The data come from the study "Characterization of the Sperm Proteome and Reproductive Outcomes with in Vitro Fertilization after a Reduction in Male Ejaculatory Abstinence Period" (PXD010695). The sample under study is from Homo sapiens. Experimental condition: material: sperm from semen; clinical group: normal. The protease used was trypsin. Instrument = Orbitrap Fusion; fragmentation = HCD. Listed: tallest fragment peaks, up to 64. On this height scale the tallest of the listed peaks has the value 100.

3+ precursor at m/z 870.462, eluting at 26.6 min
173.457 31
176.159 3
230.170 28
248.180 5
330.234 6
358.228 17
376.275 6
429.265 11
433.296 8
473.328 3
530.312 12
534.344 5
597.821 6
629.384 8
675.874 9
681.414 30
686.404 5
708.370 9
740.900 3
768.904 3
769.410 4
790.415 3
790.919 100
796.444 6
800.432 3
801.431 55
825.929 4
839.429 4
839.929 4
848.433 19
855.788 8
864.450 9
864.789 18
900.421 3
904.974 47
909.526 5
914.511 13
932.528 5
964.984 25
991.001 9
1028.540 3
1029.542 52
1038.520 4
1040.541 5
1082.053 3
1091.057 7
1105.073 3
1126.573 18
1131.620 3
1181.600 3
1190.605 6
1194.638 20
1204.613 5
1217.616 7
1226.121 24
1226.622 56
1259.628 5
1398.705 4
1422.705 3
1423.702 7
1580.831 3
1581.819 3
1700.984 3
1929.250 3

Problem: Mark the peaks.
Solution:
376.275  y1 +K(tmt)
433.296  y2 +G
534.344  y3 +T
681.414  y4 +F
796.444  y5 +D
909.526  y6 +L
1194.638  y9 +PGM
597.821  y9²⁺
675.874  y10²⁺ +R
1580.831  y12 +TE
790.919  y12²⁺
848.433  y13²⁺ +N(deam)
904.974  y14²⁺ +I
991.001  y16²⁺ +GD
1040.541  y17²⁺ +V
1091.057  y18²⁺ +T
1126.573  y19²⁺ +A
358.228  b1 +(tmt)-Q
429.265  b2 +A
530.312  b3 +T
629.384  b4 +V
686.404  b5 +G
801.431  b6 +D
914.511  b7 +I
1029.542  b8 +N(deam)
1259.628  b10 +TE
708.370  b11²⁺ +R
964.984  b16²⁺
1038.520  b17²⁺ +F
839.429  y13-H2O²⁺
839.929  y13-NH3²⁺
1082.053  y18-H2O²⁺
1398.705  b11-NH3
330.234  a1
864.450  parent-H2O³⁺
864.789  parent-NH3³⁺
230.170  whole tag

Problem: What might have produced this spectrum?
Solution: (tmt)-QATVGDIN(deam)TERPGMLDFTGK(tmt), almost certain, 99%

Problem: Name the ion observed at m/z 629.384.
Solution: m/z 629.384 represents b4, namely the first 4 residues (QATV), charge 1+.